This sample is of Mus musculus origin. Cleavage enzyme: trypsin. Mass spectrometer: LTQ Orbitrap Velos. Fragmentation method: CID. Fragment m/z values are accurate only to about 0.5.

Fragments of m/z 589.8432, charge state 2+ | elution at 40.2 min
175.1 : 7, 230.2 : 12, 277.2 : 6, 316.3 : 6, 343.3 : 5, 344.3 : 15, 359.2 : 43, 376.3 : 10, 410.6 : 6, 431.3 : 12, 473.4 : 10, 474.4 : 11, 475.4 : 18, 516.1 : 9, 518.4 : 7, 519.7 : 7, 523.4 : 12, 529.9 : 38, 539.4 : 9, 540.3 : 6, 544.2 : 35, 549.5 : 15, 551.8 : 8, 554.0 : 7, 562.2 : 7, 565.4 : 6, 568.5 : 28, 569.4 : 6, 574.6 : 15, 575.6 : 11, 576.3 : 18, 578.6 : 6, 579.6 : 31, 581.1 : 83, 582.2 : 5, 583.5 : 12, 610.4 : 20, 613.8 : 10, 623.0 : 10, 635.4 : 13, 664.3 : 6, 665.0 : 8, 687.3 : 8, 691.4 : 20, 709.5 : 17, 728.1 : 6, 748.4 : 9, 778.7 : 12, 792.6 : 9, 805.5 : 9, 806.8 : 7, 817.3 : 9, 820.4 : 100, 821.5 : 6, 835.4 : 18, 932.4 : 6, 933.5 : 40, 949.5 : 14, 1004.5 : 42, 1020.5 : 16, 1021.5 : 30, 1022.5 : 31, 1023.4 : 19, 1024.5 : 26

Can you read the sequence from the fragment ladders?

The precursor ion (m/z 589.8432, charge 2+) has a neutral mass of 1177.672 Da.

The y series is read from the C-terminus and starts from water plus a proton (19.018):
y1 175.1: +156.1 = R
y3 359.2: +184.1 = a gap that could be A + L/I, or P + S
y5 635.4: +276.2 = a gap that could be E + F, or E + M(+15.99), or L/I + Y
y6 748.4: +113.0 = L/I
y7 835.4: +87.0 = S
Intact peptide (MH+) less the final y ion: 343.3 = N with the terminal +229.16

The b ions, taken from the N-terminus, build up from a proton (1.007):
b1 344.3: +343.3 = N with the terminal +229.16
b2 431.3: +87.0 = S
b3 544.2: +112.9 = L/I
b4 691.4: +147.2 = F
b5 820.4: +129.0 = E
b6 933.5: +113.1 = L/I
b7 1004.5: +71.0 = A
Beyond the last b ion, up to the whole peptide (MH+, less water): 156.2 = R

The match is (tmt)-NSIFELAR (calculated mass 1177.666 Da). The ladders do not distinguish L from I.

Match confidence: 99%
Annotation: 175.1 (y1); 359.2 (y3); 635.4 (y5); 748.4 (y6); 835.4 (y7); 344.3 (b1); 431.3 (b2); 544.2 (b3); 691.4 (b4); 820.4 (b5); 933.5 (b6); 1004.5 (b7); 316.3 (a1); 581.1 (precursor-H2O^2); 821.5 (b5 13C)